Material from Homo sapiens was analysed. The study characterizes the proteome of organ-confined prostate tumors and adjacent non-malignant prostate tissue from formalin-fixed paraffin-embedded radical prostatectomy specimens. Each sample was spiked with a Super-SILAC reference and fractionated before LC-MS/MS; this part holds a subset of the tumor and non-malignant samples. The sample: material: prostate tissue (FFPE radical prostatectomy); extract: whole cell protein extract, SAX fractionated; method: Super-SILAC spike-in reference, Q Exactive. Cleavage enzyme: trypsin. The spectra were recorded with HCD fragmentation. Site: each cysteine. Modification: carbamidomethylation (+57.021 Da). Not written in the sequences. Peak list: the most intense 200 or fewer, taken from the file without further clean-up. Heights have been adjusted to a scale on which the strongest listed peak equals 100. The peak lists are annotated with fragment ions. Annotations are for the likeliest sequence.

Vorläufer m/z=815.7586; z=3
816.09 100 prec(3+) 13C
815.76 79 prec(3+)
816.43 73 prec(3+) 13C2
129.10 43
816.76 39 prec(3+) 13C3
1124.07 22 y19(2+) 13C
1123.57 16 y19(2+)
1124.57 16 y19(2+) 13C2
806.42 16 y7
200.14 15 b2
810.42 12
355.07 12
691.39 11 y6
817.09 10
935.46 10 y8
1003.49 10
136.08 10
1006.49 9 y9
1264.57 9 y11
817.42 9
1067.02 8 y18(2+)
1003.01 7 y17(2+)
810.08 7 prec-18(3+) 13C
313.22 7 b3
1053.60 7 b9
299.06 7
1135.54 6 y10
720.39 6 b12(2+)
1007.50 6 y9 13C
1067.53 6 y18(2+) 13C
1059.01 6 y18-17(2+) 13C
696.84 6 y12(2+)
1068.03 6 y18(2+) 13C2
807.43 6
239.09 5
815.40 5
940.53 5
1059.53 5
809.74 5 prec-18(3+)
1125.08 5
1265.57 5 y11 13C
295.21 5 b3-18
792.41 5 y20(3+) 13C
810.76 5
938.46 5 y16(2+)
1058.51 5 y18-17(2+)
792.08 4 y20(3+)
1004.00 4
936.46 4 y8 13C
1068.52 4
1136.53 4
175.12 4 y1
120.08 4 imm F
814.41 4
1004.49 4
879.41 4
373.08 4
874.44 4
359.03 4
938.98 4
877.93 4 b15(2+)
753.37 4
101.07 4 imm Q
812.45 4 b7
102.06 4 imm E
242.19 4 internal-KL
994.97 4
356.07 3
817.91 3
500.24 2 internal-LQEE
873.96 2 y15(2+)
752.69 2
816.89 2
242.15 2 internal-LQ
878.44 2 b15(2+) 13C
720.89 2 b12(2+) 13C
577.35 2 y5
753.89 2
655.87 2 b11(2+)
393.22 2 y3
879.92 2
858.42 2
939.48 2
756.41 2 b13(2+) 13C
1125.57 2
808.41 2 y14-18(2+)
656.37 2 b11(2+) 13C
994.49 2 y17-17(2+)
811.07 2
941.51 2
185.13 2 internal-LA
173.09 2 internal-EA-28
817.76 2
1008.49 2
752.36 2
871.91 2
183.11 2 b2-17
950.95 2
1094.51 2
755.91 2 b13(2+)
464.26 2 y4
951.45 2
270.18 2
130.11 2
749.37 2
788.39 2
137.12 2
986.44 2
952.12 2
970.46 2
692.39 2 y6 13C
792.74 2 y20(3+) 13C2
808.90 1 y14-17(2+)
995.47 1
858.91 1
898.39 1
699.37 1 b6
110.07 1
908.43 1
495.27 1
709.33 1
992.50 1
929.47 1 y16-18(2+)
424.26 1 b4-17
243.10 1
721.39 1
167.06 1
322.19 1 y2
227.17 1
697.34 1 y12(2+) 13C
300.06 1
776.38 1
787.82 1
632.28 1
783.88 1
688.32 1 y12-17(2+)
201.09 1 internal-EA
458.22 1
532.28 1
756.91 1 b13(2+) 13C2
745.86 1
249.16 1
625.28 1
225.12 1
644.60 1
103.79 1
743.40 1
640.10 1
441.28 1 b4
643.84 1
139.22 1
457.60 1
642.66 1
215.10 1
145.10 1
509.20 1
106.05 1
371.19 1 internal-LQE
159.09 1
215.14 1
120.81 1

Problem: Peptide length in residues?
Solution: 21 residues in total.

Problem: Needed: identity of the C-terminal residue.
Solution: R, that is, arginine.

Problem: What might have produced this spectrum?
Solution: AKLQEEIQLKEEAEN[Deamidated]NLAAFR (firm, 98%)